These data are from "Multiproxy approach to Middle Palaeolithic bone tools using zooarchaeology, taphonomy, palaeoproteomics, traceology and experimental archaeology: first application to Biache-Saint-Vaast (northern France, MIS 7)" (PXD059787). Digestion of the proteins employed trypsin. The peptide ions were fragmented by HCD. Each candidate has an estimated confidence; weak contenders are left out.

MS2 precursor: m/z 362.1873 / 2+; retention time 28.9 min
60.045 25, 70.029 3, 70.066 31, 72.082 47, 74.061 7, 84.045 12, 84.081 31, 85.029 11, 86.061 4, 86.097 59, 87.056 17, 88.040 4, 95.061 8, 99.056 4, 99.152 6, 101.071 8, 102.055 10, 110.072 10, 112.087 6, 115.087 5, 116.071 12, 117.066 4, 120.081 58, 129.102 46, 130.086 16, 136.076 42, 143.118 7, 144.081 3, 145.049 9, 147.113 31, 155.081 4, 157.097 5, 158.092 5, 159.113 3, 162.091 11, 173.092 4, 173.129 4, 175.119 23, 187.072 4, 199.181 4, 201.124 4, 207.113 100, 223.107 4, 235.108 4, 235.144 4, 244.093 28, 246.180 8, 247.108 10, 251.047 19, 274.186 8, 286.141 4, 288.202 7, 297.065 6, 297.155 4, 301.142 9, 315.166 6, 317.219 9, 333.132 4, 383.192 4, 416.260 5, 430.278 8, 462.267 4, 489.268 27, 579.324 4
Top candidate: unassigned
Observed mass: 722.360 Da